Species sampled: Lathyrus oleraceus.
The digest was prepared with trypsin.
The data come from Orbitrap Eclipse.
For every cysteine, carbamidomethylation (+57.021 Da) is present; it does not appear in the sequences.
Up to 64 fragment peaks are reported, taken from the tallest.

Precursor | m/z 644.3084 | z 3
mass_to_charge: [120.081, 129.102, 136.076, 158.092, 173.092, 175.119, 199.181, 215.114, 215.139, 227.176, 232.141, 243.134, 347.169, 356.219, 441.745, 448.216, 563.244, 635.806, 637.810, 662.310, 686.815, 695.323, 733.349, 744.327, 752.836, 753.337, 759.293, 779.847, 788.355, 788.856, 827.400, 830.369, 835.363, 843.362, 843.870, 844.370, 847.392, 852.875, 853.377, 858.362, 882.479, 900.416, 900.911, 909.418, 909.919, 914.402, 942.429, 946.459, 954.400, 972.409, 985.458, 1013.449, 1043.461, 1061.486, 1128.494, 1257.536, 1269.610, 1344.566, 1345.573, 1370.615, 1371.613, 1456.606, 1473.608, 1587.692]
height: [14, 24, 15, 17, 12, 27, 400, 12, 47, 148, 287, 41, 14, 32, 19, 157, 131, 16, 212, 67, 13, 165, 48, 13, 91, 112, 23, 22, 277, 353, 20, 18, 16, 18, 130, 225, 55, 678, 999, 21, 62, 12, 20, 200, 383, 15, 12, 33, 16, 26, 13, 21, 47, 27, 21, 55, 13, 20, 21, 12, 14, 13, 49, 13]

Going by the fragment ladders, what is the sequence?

The precursor ion at m/z 644.3084 carries charge 3+, so its neutral mass is 1929.903 Da.

Reading from the C-terminal end, the y series starts at water plus a proton (19.018):
y1 175.119: +156.101 = R
y2 232.141: +57.022 = G
y3 347.169: +115.028 = D
y4 448.216: +101.047 = T
y5 563.244: +115.028 = D
y6 662.310: +99.066 = V
y7 733.349: +71.039 = A
y8 847.392: +114.043 = N
y9 946.459: +99.067 = V
y10 1061.486: +115.027 = D
How far from the last y ion to MH+? 869.42 = residues left unassigned

b series, N-terminal end first, starting from the mass of a proton (1.007):
b2 227.176: +226.169 = a gap consistent with L/I + L/I
b3 356.219: +129.043 = E
b ion 985.458: +629.239 = residues left unassigned
b ion 1269.610: +284.152 = a gap, perhaps Q + R

From b 356.219, y 1061.486 and the neutral mass: 514.21 = residues left unassigned

Putting the steps together: (226.169 Da)E(514.21 Da)DVNAVDTDGR. This is not a full sequence.

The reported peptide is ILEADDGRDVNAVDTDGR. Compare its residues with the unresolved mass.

The gap of 226.169 is IL, calculated 226.168.
The gap of 514.21 is ADDGR, calculated 514.214.
The whole peptide comes to 1929.903 Da, against 1929.903 measured.

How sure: 99%
Ions assigned:
- 853.377: y16 2+ iso1
- 852.875: y16 2+
- 199.181: a2
- 909.919: y17 2+ iso1
- 788.856: y15 2+ iso1
- 232.141: y2
- 788.355: y15 2+
- 844.370: y16-NH3 2+
- 637.810: y12 2+
- 909.418: y17 2+
- 695.323: y13 2+
- 448.216: y4
- 227.176: b2
- 563.244: y5
- 843.870: y16-H2O 2+
- 753.337: y14 2+ iso1
- 752.836: y14 2+
- 662.310: y6
- 847.392: y8
- 733.349: y7
- 215.139: internal-LE-CO
- 243.134: internal-LE
- 946.459: y9
- 356.219: b3
- 1061.486: y10
- 175.119: y1
- 779.847: y15-NH3 2+
- 900.911: y17-NH3 2+
- 830.369: y8-NH3
- 158.092: y1-NH3
- 347.169: y3
- 985.458: b9
- 744.327: y14-NH3 2+
- 1269.610: b12
- 686.815: y13-NH3 2+
- 215.114: y2-NH3
- 900.416: y17-H2O 2+